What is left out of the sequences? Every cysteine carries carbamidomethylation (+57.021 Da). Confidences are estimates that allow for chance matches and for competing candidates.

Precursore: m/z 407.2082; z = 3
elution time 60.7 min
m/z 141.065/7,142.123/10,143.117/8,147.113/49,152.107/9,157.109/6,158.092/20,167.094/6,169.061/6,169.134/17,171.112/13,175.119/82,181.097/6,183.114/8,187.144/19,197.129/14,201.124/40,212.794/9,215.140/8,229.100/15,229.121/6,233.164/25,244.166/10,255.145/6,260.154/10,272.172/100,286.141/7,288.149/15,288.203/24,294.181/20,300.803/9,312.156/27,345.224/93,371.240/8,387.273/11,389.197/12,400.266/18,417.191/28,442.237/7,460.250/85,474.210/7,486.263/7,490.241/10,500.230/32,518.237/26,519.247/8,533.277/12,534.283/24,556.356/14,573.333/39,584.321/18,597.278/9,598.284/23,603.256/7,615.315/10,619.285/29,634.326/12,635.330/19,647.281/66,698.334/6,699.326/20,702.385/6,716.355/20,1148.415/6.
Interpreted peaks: 143.117 (internal GL-CO), 157.109 (y1-H2O), 158.092 (y1-NH3), 171.112 (internal GL), 175.119 (y1), 260.154 (a2), 286.141 (internal LDG), 288.149 (b2), 288.203 (y2), 345.224 (y3), 389.197 (a3), 417.191 (b3), 442.237 (y4-H2O), 460.250 (y4), 490.241 (a4), 500.230 (b4-H2O), 518.237 (b4), 573.333 (y5), 619.285 (a5), 647.281 (b5)
Likeliest peptide: RMETELDGLR [confident, 99%]
Modifications: none
Formula: C49H86N16O18S
Intensity explained: 47%
Protein's organism: Rattus norvegicus
Observed mass: 1218.603 Da

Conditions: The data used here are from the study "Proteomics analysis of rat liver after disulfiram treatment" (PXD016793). Derived from Rattus norvegicus. Conditions of this sample: strain: Sprague-Dawley; material: liver; treatment: none (standard diet alone); dose: 0 mg/kg body weight; medium: standard diet; time: 12 weeks. Digested with trypsin. Instrument: Q Exactive; fragmentation: HCD.